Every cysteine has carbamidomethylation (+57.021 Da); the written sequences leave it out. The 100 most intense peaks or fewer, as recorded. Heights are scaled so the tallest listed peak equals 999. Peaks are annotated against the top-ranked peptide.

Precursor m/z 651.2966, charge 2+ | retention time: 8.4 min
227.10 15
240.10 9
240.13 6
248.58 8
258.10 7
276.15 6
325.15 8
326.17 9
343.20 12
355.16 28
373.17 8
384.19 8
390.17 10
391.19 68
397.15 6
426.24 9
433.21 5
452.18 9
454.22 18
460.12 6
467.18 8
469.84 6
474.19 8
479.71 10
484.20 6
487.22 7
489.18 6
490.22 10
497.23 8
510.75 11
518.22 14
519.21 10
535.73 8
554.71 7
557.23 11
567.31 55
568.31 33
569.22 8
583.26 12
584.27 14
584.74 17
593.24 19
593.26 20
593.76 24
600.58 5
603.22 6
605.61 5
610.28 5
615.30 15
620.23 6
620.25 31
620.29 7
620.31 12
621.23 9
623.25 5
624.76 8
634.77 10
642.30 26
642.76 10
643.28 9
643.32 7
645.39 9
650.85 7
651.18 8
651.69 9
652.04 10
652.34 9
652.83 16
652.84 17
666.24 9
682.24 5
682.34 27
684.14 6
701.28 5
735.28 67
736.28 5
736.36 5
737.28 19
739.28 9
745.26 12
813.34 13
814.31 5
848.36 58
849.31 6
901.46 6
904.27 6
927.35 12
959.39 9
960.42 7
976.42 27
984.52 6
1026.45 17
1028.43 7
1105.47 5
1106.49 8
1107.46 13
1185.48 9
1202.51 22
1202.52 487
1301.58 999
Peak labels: 1301.58 [parent], 1202.52 [y10], 391.19 [y3], 735.28 [y6], 848.36 [y7], 567.31 [b5], 568.31 [b5 13C], 620.25 [y5], 355.16 [internal PEQ], 976.42 [y8], 682.34 [b6], 642.30 [parent-H2O++], 593.24 [y10-NH3++], 1026.45 [b9], 479.71 [y8-H2O++], 1185.48 [y10-NH3], 326.17 [b3], 959.39 [y8-NH3], 373.17 [y3-H2O], 603.22 [y5-NH3], 276.15 [y2], 489.18 [y4-NH3], 1105.47 [y9], 736.28 [y6 13C]
Proposed sequence: VPEQLDNDDEK
Match probability: 99%
PTMs: none; Formula: C53H84N14O24; Mass error: +0.3 ppm; Backbone bonds with an ion: 8 of 10; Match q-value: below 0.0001; Source protein: Nucleoside transporter FUN26 (FUN26, P31381); Protein's organism: Saccharomyces cerevisiae; Observed mass: 1300.579 Da; Residues the ladder does not order: N7-D8, E10-K11

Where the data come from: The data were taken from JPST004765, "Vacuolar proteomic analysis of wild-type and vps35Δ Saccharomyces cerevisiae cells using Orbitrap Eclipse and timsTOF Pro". Organism: Saccharomyces cerevisiae. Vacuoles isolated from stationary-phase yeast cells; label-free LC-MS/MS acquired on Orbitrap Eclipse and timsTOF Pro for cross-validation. Digestion of the proteins employed trypsin.